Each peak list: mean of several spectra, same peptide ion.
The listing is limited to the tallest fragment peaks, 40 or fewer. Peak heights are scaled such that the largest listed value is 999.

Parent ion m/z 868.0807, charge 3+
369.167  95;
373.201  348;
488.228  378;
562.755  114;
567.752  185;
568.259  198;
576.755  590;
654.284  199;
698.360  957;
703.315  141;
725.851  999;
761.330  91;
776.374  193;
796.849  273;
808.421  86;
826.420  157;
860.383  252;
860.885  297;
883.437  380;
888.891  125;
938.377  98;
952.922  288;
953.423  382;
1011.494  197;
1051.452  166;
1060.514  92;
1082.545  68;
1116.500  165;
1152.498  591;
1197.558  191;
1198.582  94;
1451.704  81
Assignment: M(ox)YQRPDMITPGVDAQGQPIDPEK
Confidence: tentative, 50%
Alternatives: MYQRPDM(ox)ITPGVDAQGQPIDPEK [tentative, 45%]
Marked peaks for the first candidate:
369.167  95 <int(PGVD)>;
373.201  348 <y3>;
488.228  378 <y4>;
562.755  114 <?>;
567.752  185 <b9-H2O++>;
568.259  198 <int(PGVDAQ)>;
576.755  590 <b9++>;
654.284  199 <?>;
698.360  957 <y6>;
703.315  141 <b12++>;
725.851  999 <y14++>;
761.330  91 <?>;
776.374  193 <y15++>;
796.849  273 <?>;
808.421  86 <?>;
826.420  157 <y7>;
860.383  252 <b15++>;
860.885  297 <b15++ M+1>;
883.437  380 <y8>;
888.891  125 <b16++>;
938.377  98 <b7>;
952.922  288 <b17++>;
953.423  382 <b17++ M+1>;
1011.494  197 <y9>;
1051.452  166 <b8>;
1060.514  92 <?>;
1082.545  68 <?>;
1116.500  165 <?>;
1152.498  591 <b9>;
1197.558  191 <y11>;
1198.582  94 <?>;
1451.704  81 <?>

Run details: The sample was prepared from Zea mays. Fragmented by CID.